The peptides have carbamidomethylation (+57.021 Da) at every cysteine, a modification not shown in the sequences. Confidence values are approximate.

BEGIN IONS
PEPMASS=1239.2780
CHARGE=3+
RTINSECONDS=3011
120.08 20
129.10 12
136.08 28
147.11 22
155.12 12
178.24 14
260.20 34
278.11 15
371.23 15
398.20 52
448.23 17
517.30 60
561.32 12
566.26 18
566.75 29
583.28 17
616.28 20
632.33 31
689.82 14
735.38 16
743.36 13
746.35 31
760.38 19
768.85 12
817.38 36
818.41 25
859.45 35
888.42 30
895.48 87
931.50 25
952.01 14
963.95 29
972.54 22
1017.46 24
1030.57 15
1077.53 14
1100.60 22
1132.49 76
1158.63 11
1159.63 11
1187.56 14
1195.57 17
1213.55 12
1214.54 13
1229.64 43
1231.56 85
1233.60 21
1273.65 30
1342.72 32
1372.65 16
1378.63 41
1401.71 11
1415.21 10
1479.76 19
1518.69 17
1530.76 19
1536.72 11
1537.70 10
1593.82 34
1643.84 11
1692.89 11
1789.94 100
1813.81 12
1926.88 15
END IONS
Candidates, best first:
* (+26)-KGADGQYAAEDVFGTYNLPVGGHLEQIVQDGAEIK (0.85)
Theoretical neutral mass: 3714.8166 Da | Explained intensity: 83% | Bond coverage: 25 of 34 | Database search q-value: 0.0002 | Protein match: DNA-directed RNA polymerase subunit beta' (rpoC, A0A2G9IHY2) | Protein positions: 1098-1132 | Species: Prevotella intermedia
Ion assignments:
147.11: y(1)
260.20: y(2)
517.30: y(5)
632.33: y(6)
760.38: y(7)
859.45: y(8)
972.54: y(9)
1100.60: y(10)
1229.64: y(11)
1342.72: y(12)
1593.82: y(15)
1692.89: y(16)
1789.94: y(17)
895.48: y(17) 2+
952.01: y(18) 2+
155.12: b(1)
398.20: b(4)
583.28: b(6)
746.35: b(7)
817.38: b(8)
888.42: b(9)
1017.46: b(10)
1132.49: b(11)
566.75: b(11) 2+
1231.56: b(12)
616.28: b(12) 2+
1378.63: b(13)
689.82: b(13) 2+
768.85: b(15) 2+
1813.81: b(17)
1926.88: b(18)
963.95: b(18) 2+
1187.56: b(23) 2+
1372.65: b(26) 2+
129.10: y(1)-H2O
371.23: y(3)-H2O
743.36: y(7)-NH3
566.26: b(6)-NH3
1213.55: b(12)-H2O
1214.54: b(12)-NH3
1518.69: b(15)-H2O
1233.60: p-NH3 3+
278.11: internal-YN
448.23: internal-PVGGH
561.32: internal-PVGGHL
120.08: imm F
136.08: imm Y

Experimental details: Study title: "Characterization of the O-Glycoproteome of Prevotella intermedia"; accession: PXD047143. Sample organism: Prevotella intermedia ATCC 25611 = DSM 20706. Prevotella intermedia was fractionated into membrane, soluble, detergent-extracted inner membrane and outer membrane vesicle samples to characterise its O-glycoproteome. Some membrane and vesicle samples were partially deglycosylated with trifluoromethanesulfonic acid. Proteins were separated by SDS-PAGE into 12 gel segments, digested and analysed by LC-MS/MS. Experimental condition: strain: ATCC 25611. Peptides were produced with trypsin as the protease. Peptides were fragmented with HCD and the spectra were recorded on Orbitrap Fusion Lumos.